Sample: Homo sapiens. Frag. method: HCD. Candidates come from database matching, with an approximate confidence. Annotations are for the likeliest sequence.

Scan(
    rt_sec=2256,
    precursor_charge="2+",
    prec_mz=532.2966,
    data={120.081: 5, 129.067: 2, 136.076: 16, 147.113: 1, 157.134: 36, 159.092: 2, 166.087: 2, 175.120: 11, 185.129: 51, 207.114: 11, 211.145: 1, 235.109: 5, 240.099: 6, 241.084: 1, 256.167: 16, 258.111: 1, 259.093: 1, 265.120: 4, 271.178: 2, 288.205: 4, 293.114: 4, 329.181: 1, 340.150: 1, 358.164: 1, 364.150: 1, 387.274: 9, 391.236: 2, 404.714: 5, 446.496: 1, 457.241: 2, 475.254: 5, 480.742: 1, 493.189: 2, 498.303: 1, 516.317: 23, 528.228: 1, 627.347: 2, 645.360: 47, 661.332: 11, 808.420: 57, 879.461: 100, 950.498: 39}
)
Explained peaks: {"y(1)": 175.12, "y(2)": 288.21, "y(3)": 387.27, "y(4)": 516.32, "y(5)": 645.36, "y(6)": 808.42, "y(6) 2+": 404.71, "y(7)": 879.46, "y(8)": 950.50, "b(2)": 185.13, "b(3)": 256.17, "y(2)-NH3": 271.18, "y(4)-H2O": 498.30, "y(5)-H2O": 627.35, "a(2)": 157.13, "internal AY-CO": 207.11, "internal AY": 235.11, "internal EE-H2O": 241.08, "internal EE": 259.09, "internal YE-CO": 265.12, "internal YE": 293.11, "internal EEV-H2O": 340.15, "internal EEV": 358.16, "internal AYE": 364.15, "Y immonium": 136.08}
Proposed sequence: LAAYEEVIR
Reliability: very strong, 99%
Mods: none
Monoisotopic mass: 1062.5710 Da
Precursor mass error: +7.2 ppm
Intensity explained: 90%
Protein match: Drebrin (DBN1, Q16643)
Precursor neutral mass: 1062.579 Da